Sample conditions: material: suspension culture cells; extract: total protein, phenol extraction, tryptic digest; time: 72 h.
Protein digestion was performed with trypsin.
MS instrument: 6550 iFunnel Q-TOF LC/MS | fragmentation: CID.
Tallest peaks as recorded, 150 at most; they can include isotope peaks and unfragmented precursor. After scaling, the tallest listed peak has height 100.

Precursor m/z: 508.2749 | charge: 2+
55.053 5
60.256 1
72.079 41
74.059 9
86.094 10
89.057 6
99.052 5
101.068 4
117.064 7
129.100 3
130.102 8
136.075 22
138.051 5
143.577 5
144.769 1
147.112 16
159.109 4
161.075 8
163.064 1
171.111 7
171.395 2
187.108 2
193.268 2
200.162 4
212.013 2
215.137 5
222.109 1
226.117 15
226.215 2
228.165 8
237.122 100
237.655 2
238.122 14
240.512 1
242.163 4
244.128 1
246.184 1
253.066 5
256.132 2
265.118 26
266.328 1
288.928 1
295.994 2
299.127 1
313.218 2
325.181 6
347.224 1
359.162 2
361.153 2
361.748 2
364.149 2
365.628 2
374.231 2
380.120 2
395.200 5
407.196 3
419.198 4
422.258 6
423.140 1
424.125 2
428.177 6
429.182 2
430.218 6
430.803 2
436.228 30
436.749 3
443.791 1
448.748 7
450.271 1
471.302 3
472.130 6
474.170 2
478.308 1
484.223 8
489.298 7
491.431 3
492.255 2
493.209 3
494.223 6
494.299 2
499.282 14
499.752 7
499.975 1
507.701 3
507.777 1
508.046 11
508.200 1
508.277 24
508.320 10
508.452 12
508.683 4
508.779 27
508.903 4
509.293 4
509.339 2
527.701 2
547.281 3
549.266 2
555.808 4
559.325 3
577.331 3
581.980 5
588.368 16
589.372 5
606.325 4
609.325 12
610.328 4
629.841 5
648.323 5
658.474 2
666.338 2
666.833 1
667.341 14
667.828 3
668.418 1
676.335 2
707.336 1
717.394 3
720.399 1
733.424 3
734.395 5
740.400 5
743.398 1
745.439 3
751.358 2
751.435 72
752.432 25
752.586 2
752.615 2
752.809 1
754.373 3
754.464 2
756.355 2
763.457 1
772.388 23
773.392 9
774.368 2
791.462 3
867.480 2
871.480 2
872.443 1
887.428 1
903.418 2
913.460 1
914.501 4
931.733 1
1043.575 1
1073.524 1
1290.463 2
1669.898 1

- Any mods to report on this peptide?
  No, nothing to report.

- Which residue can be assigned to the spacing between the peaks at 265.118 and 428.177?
  The match is tyrosine (Y): gap 163.059, residue mass 163.063.

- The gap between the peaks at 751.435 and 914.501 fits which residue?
  The difference is 163.066, which corresponds to tyrosine (Y), residue mass 163.063.

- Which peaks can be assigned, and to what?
  237.122: a2, 751.435: y6, 265.118: b2, 752.432: y6 iso1, 508.277: p^2, 136.075: imm. Y, 588.368: y5, 147.112: y1, 238.122: a2 iso1, 86.094: imm. L/I, 74.059: a1, 448.748: y7-H2O^2, 428.177: b3, 734.395: y6-NH3, 589.372: y5 iso1, 914.501: y7, 733.424: y6-H2O, 429.182: b3 iso1, 756.355: b6

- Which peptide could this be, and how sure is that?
  TYYTNLIK [firm, 98%]